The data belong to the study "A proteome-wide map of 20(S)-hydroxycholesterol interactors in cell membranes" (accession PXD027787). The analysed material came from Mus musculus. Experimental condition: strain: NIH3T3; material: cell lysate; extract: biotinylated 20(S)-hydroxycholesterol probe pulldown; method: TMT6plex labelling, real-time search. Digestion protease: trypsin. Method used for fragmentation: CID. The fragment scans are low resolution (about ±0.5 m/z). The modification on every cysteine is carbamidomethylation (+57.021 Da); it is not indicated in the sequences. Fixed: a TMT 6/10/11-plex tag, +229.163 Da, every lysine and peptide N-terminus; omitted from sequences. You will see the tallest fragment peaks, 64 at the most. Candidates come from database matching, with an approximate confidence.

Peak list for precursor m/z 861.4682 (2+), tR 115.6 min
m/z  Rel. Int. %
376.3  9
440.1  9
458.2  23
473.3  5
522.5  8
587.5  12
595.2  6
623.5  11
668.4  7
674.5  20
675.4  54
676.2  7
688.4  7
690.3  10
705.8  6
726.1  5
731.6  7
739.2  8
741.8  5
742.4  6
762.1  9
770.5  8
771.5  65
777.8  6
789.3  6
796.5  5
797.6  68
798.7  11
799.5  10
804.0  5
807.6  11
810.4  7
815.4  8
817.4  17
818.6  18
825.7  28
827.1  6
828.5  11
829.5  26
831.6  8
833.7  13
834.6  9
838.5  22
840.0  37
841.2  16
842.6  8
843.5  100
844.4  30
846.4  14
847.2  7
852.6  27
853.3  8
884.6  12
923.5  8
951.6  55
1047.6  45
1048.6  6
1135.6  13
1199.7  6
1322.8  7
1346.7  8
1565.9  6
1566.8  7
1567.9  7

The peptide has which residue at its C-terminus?
That is lysine (K).

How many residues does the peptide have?
It has 11 residues.

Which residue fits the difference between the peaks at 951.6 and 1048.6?
A difference of 97.0 is observed; it matches proline (P), residue mass 97.1.

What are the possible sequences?
1. GICDYLPSPNK, probability 99%

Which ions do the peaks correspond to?
376.3 [y1] | 473.3 [y2-NH3] | 587.5 [y3] | 674.5 [y4] | 675.4 [b4] | 771.5 [y5] | 810.4 [a5] | 838.5 [b5] | 852.6 [prec-H2O++] | 853.3 [prec-NH3++] | 884.6 [y6] | 923.5 [a6] | 951.6 [b6] | 1047.6 [y7] | 1048.6 [b7] | 1135.6 [b8] | 1322.8 [y9] | 1346.7 [b10]